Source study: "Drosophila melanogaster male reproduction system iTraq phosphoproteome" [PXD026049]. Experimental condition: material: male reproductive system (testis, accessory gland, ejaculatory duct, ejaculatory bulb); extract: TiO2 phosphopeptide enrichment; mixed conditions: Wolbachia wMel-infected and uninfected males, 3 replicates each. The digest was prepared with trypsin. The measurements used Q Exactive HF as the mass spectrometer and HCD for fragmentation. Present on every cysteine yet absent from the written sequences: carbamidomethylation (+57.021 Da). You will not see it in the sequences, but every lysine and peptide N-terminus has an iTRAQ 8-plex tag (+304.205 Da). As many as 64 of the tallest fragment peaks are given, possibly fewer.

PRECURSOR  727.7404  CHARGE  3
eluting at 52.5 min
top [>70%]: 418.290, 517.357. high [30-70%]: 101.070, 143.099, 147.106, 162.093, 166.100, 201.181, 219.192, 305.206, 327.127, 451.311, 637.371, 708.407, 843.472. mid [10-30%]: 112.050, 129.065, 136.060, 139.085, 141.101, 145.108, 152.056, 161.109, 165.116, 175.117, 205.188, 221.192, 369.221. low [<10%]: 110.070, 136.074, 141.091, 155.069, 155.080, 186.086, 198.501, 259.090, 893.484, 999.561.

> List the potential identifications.
IVPGGDVGAAFGQAGEK
Estimated probability: 99%

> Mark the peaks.
y1 (451.311) | y3 (637.371) | y4 (708.407) | y6 (893.484) | b1 (418.290) | b2 (517.357) | b6 (843.472) | b8 (999.561) | PGGD internal (327.127) | Imm-Q (101.070) | intact tag (305.206)

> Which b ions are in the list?
b1, b2, b6 and b8.

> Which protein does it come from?
Hsc70-interacting protein 2 (HIP-R, Q86DS1), residues 339 to 355; it is shared, with other genes numbering 1.

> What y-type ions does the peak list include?
y1, y3, y4 and y6.

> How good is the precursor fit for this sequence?
With a calculated m/z of 727.7423, the error comes to -2.6 ppm.